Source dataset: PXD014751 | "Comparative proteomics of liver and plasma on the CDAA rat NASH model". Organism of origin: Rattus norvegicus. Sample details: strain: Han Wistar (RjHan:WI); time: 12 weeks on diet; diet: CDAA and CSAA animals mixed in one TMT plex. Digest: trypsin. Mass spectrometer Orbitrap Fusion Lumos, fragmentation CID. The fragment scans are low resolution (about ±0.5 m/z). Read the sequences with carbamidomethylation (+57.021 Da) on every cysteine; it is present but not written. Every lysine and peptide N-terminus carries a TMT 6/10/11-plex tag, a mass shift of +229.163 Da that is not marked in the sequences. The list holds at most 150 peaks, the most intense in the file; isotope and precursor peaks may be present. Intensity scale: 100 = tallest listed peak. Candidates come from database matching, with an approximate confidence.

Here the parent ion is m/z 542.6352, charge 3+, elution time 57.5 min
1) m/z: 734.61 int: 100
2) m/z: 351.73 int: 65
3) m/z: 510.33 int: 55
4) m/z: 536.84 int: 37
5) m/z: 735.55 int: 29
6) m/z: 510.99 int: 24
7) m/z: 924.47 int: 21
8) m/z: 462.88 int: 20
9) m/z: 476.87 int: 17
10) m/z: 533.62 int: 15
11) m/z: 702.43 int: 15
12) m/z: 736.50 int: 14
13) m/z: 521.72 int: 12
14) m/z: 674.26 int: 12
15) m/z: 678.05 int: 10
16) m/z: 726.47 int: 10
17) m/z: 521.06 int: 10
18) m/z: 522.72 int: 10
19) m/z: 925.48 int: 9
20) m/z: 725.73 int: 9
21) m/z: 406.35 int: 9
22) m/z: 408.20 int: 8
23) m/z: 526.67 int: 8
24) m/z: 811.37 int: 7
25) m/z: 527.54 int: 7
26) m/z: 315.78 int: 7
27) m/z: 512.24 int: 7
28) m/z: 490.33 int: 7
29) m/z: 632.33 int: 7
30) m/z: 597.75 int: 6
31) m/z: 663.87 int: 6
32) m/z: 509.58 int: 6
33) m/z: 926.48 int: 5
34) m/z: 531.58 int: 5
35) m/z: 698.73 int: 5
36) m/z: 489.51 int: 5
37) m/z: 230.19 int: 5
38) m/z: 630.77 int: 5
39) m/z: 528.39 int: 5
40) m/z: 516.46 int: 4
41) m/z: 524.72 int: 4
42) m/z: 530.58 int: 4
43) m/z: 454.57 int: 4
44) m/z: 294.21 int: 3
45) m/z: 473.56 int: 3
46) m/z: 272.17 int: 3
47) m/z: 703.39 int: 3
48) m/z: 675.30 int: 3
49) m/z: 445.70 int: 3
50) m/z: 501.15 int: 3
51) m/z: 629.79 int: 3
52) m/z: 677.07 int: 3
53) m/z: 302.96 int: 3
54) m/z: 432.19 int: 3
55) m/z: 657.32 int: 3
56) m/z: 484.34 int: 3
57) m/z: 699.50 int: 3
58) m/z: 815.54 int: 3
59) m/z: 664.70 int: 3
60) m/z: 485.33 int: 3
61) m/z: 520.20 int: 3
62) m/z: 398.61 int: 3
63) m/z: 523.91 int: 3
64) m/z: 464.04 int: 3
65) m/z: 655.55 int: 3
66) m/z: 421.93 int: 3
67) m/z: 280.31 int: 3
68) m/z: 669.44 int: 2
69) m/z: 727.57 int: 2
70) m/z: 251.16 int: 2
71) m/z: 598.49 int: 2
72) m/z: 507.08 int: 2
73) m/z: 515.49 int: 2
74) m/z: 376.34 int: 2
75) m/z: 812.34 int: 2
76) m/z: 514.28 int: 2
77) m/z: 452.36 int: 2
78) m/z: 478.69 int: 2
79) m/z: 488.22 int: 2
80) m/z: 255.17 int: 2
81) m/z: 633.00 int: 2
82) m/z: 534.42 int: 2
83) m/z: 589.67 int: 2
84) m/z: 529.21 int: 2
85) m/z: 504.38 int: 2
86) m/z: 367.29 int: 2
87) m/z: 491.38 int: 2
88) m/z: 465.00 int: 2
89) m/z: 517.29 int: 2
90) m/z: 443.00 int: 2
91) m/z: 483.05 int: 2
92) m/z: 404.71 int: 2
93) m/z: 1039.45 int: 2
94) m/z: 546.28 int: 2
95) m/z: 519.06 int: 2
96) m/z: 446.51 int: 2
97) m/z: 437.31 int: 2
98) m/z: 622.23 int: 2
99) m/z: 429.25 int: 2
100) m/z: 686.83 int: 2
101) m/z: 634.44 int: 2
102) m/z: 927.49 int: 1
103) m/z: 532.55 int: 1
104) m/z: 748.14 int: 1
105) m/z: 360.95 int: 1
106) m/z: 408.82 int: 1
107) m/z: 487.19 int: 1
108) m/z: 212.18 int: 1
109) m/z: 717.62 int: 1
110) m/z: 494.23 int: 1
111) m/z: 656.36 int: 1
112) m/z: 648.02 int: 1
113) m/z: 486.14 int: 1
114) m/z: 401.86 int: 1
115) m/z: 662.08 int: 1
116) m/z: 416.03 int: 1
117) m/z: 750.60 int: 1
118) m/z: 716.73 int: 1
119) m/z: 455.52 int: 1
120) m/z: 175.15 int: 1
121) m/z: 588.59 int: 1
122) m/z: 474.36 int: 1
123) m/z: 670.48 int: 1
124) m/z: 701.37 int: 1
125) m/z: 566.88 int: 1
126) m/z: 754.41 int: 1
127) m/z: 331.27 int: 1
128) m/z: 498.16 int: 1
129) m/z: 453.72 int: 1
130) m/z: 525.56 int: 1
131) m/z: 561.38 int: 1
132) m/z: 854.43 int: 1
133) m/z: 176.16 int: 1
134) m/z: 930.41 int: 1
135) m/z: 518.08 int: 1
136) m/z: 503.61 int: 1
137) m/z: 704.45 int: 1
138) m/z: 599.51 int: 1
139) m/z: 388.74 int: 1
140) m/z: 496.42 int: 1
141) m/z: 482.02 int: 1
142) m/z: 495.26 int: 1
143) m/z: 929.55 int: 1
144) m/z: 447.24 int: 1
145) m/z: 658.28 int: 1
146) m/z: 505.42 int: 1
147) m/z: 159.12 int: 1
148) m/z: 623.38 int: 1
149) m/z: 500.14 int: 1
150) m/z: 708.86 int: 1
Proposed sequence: KDLHQNCPR
How sure: 99%
Mods: only the fixed ones; Molecular formula: C63[13C]8H118N20[15N]2O19S; Precursor error: -2.2 ppm; Share of listed intensity explained: 31%; Bonds covered: 7 of 8; Protein: Protein-lysine N-trimethyltransferase SMYD5 (Smyd5, D3ZII8); Residues: 105-113; Taxon: Rattus norvegicus; Precursor neutral mass: 1624.884 Da
Identified fragments: 272.17 is y2+; 351.73 is b2++; 406.35 is y6++; 432.19 is y3+; 462.88 is y7++; 476.87 is b4++; 520.20 is y8++; 536.84 is p-H2O+++; 674.26 is y5+; 675.30 is y5+ M+1; 678.05 is b7++; 702.43 is b2+; 703.39 is b2+ M+1; 726.47 is b8++; 811.37 is y6+; 812.34 is y6+ M+1; 815.54 is b3+; 924.47 is y7+; 925.48 is y7+ M+1